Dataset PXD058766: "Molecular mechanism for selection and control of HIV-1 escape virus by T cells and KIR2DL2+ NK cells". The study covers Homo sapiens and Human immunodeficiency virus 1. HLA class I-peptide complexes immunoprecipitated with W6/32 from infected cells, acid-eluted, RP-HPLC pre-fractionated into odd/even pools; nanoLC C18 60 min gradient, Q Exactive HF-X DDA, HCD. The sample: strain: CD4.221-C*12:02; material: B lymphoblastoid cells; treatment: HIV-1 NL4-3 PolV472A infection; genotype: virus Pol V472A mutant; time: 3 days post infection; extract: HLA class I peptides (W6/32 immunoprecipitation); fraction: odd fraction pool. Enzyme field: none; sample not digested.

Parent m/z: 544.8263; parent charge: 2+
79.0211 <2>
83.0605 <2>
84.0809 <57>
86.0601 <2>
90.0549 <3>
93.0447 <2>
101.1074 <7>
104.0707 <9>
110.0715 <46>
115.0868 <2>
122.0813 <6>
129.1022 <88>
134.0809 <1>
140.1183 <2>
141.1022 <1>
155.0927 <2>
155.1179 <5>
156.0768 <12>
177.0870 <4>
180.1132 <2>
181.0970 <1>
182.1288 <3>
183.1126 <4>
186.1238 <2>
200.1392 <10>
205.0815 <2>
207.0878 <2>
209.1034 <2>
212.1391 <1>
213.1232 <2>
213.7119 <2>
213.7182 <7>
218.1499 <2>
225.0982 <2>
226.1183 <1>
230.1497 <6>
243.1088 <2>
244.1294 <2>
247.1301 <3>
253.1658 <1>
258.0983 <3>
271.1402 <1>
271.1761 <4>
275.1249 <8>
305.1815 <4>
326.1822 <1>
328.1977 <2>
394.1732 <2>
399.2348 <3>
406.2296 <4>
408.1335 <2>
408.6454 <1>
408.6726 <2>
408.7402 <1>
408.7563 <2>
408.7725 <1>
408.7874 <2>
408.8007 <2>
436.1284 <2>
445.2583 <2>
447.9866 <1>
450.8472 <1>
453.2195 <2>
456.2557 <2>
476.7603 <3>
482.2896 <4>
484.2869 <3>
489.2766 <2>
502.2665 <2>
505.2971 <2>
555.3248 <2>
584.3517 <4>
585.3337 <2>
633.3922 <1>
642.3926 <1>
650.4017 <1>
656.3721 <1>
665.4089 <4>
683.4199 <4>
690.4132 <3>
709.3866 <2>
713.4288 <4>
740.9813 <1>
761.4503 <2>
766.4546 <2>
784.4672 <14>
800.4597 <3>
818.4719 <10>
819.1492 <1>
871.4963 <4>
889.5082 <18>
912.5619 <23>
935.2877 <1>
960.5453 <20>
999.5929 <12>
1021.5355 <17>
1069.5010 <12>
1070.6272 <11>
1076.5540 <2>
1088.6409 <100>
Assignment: KAAGAGKVTKSA
Confidence: 99%
Modifications: none
Chemical formula: C46H85N15O15
Theoretical neutral mass: 1087.6350 Da
Bonds covered: 11 of 11
Order not fixed by the main ion series: none
Matched peaks:
84.0809,immonium K-NH3
90.0549,y1
101.1074,a1
177.0870,y2
182.1288,b2-H2O
183.1126,b2-NH3
200.1392,b2
253.1658,b3-H2O
271.1402,AAGA internal
271.1761,b3
305.1815,y3
328.1977,b4
399.2348,b5
406.2296,y4
445.2583,y10(2+)
456.2557,b6
505.2971,y5
584.3517,b7
633.3922,y6
665.4089,b8-H2O
683.4199,b8
690.4132,y7
761.4503,y8
766.4546,b9-H2O
784.4672,b9
800.4597,y9-H2O
818.4719,y9
871.4963,y10-H2O
889.5082,y10
912.5619,b10
960.5453,y11
999.5929,b11
1088.6409,parent